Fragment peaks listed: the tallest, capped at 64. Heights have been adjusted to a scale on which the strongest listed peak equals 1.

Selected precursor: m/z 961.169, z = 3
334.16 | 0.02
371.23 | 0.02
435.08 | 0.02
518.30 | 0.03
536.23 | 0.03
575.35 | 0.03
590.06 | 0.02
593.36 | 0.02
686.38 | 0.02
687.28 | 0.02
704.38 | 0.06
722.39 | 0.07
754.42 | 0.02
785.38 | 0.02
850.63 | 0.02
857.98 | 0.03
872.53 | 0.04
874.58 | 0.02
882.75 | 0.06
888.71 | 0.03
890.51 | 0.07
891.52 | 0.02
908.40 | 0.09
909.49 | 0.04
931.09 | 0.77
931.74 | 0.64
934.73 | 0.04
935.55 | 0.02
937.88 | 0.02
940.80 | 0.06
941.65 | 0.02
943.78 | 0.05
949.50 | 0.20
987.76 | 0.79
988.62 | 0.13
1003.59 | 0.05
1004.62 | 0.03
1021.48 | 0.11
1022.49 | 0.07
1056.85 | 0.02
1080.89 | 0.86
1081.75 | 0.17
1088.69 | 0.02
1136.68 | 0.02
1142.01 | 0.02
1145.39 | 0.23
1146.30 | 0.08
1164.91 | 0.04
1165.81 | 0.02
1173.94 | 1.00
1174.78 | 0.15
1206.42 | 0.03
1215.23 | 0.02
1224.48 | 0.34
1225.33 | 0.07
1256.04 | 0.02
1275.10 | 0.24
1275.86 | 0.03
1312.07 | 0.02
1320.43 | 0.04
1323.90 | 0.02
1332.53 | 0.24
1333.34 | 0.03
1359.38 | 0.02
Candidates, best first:
- AFDTTGEWLPQETLDTIKEYLIAVK, probability 0.90
Chemical formula: C133H205N29O42
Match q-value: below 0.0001
Protein match: Isocitrate dehydrogenase [NADP] (icd, P65099)
Protein positions: 66-90
Precursor neutral mass: 2880.485 Da
Stretches of unproven order: A1-F2, P10-E19, Y20-K25
Assignments: y20++ 1173.94, y18++ 1080.89, y17++ 987.76, y16++ 931.09, y21++ 1224.48, y23++ 1332.53, y22++ 1275.10, y19++ 1145.39, b9 1021.48, b8 908.40, b8-H2O 890.51, b7 722.39, b9 isotope 1022.49, b7-H2O 704.38, b9-H2O 1003.59, b8 isotope 909.49, b9-H2O isotope 1004.62, b5-H2O 518.30, b5 536.23, b6-H2O 575.35, b8-H2O isotope 891.52, b4 435.08, b3 334.16, b19++ 1088.69, b6 593.36

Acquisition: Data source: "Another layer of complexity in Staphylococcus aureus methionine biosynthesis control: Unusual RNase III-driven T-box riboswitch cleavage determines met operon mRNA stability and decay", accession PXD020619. Species of origin: Staphylococcus aureus subsp. aureus str. Newman. Proteins were cut into peptides with trypsin. The data were collected using CID fragmentation. Fragment tolerance: 0.5 m/z.